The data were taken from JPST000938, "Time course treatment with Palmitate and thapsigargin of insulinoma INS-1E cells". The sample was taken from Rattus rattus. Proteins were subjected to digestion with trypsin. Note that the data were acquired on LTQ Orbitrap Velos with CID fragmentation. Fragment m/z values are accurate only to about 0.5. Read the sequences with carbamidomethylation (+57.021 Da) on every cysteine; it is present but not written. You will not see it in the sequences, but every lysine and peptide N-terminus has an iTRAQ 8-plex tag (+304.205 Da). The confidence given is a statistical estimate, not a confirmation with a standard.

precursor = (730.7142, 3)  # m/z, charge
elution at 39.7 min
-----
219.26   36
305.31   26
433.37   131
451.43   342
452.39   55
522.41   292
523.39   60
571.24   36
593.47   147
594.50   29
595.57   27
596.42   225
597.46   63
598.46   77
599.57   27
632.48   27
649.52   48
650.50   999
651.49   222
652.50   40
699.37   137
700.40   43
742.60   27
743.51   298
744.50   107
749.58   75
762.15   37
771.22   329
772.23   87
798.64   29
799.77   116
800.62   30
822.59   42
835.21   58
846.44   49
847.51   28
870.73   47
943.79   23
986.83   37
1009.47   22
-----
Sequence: QYFPNDEDQVGAAK (near certain, 99%)
Elemental formula: C83[13C]14H148N24[15N]2O31 | Theoretical neutral mass: 2189.1214 Da | Precursor error: -0.3 ppm | Cleavages seen: 8 of 13 | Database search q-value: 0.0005 | Precursor neutral mass: 2189.121 Da
Identified fragments: 451.43 [y(1)]; 522.41 [y(2)]; 593.47 [y(3)]; 650.50 [y(4)]; 749.58 [y(5)]; 433.37 [b(1)]; 596.42 [b(2)]; 743.51 [b(3)]; 771.22 [b(10)^2]; 799.77 [b(11)^2]; 835.21 [b(12)^2]; 632.48 [y(4)-H2O]; 822.59 [b(4)-H2O]; 452.39 [y(1) M+1]; 523.39 [y(2) M+1]; 594.50 [y(3) M+1]; 597.46 [b(2) M+1]; 651.49 [y(4) M+1]; 744.50 [b(3) M+1]